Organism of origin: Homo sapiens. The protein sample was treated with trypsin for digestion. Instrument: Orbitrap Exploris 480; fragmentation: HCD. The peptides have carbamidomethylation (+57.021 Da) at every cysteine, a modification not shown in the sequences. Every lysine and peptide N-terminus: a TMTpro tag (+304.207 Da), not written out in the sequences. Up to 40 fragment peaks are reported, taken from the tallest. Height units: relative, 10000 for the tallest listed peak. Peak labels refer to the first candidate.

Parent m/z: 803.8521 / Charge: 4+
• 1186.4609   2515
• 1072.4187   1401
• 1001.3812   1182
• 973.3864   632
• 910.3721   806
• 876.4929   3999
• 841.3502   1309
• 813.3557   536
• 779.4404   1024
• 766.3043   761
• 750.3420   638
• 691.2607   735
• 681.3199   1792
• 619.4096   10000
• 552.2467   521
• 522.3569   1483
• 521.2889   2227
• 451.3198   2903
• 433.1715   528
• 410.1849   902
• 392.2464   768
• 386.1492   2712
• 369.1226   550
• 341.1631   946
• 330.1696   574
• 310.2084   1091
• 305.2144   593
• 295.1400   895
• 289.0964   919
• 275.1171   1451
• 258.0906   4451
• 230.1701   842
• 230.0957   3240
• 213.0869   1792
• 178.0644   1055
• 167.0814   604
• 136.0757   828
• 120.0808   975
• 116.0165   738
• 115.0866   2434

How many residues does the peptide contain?
22 residues long.

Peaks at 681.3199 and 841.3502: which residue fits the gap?
The spacing comes out at 160.0303. That corresponds to cysteine (C) with carbamidomethylation, residue mass 160.0306.

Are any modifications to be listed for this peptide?
No, none to report.

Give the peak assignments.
{"451.3198": "y1+ +K", "522.3569": "y2+ +A", "619.4096": "y3+ +P", "310.2084": "y3++", "779.4404": "y4+ +C", "876.4929": "y5+ +P", "392.2464": "b1+ +S", "521.2889": "b2+ +E", "681.3199": "b3+ +C", "841.3502": "b4+ +C", "1001.3812": "b5+ +C", "1072.4187": "b6+ +A", "1186.4609": "b7+ +N", "813.3557": "a4+", "973.3864": "a5+", "213.0869": "int(PD)", "230.0957": "int(PC-CO)", "258.0906": "int(PC)", "289.0964": "int(CQ)", "386.1492": "int(PCQ)", "433.1715": "int(PDYG)", "120.0808": "F immonium", "136.0757": "Y immonium", "305.2144": "intact tag"}

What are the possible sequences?
1. SECCCANPDYGFGEPCQPCPAK - very strong

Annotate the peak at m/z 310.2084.
m/z 310.2084 = y3++; the last 3 residues (PAK), charge 2+.